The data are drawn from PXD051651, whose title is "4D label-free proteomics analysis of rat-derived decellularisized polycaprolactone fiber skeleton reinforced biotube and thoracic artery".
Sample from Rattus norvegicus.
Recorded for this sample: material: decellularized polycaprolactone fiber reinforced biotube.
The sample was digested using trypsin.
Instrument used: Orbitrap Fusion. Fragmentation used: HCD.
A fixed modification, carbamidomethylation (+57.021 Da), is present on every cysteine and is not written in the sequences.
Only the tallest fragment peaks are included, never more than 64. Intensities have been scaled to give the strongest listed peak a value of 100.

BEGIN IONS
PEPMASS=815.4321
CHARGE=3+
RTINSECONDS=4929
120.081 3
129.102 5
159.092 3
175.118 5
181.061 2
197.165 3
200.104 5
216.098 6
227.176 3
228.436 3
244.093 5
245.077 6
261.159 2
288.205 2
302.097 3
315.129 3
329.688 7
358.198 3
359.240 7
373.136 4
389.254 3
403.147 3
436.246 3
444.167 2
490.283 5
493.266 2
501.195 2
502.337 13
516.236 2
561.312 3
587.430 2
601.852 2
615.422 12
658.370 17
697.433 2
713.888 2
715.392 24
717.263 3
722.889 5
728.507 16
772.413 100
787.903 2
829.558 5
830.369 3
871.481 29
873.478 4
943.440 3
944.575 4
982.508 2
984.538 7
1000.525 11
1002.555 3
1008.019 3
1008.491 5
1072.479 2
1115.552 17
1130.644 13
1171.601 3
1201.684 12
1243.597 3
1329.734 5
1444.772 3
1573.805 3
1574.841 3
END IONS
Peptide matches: {"KFLILLTDGEAQDEVGGPAMALR": 0.99}
Error: -1.5 ppm | Intensity explained: 85% | Protein: Collagen alpha-5(VI) chain (Col6a5, A0A0G2JTX7) | Residues: 756-778
Fragment annotation: imm(F) 120.081, y1 175.118, int AQ 200.104, int QD-CO 216.098, int LI 227.176, int QD 244.093, int DE 245.077, int FL 261.159, y2 288.205, int DGE 302.097, int AQD 315.129, y6++ 329.688, y7++ 358.198, y3 359.240, int QDE 373.136, b3 389.254, int TDGE 403.147, y9++ 436.246, y4 490.283, b4 502.337, y5 561.312, a5 587.430, b5 615.422, y6 658.370, b13-H2O++ 713.888, y7 715.392, b13++ 722.889, b6 728.507, y8 772.413, b7 829.558, y9 871.481, b8 944.575, y10-H2O 982.508, y10 1000.525, y11 1115.552, b10 1130.644, b11 1201.684, y12 1243.597, b12 1329.734, b13 1444.772, b14 1573.805